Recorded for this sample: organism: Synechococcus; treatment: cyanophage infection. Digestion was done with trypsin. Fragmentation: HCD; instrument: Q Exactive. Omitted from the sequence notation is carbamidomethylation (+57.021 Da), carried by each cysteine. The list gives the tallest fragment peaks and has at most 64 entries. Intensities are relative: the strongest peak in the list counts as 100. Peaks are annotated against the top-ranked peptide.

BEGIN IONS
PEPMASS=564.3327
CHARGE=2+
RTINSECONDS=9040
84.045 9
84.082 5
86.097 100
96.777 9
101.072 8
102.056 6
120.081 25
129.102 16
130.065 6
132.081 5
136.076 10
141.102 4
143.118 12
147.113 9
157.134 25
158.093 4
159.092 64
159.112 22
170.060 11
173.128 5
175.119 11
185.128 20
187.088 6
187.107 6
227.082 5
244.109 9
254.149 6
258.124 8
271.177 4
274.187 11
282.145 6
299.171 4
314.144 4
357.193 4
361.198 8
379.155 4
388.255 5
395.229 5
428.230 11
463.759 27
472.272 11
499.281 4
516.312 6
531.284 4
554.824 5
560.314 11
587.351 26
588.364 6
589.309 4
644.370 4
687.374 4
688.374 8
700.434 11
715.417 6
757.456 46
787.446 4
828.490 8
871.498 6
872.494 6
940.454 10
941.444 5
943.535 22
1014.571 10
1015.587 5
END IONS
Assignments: Q-NH3 immonium 84.045, K-NH3 immonium 84.082, L/I immonium 86.097, Q immonium 101.072, y1-H2O 129.102, y1 147.113, a2 157.134, W immonium 159.092, b2 185.128, internal-WG 244.109, internal-AW 258.124, internal-WGI 357.193, y3 388.255, b4 428.230, y8-NH3++ 463.759, y8++ 472.272, y4 516.312, y5 587.351, y6 700.434, y7 757.456, y8 943.535, y9 1014.571
ID: IAWGIAQQLK (confidence 0.99)
Chemical formula: C53H86N14O13
Monoisotopic mass: 1126.6499 Da
Mass error: +0.9 ppm
Share of listed intensity explained: 60%
Measured neutral mass: 1126.651 Da
Stretches of unproven order: Q8-L9